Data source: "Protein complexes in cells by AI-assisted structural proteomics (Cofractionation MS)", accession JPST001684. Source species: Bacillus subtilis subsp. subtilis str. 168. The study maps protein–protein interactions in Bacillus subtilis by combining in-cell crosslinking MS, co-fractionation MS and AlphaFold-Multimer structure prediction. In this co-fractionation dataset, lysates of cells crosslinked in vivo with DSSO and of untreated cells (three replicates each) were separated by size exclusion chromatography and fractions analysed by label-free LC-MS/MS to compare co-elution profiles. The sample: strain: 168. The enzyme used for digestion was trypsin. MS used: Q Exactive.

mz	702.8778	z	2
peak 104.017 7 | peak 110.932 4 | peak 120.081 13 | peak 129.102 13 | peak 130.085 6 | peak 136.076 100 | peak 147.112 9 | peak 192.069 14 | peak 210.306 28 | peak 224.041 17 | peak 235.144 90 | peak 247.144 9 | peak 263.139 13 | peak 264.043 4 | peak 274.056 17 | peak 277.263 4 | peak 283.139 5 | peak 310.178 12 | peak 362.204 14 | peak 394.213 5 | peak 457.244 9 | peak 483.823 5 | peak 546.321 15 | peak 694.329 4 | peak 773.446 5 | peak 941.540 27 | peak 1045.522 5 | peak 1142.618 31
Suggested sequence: YVGGSPANIAIGSAK
Confidence: 90%
Competing matches: none
Theoretical neutral mass: 1403.7409 Da | Error: +0.1 ppm | Explained intensity: 67% | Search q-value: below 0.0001 | Neutral mass: 1403.741 Da
Fragment annotation:
- y1-H2O, 129.102
- y1-NH3, 130.085
- immonium Y, 136.076
- y1, 147.112
- a2, 235.144
- b2, 263.139
- int. PAN, 283.139
- y4, 362.204
- y6, 546.321
- y8, 773.446
- y10, 941.540
- y13, 1142.618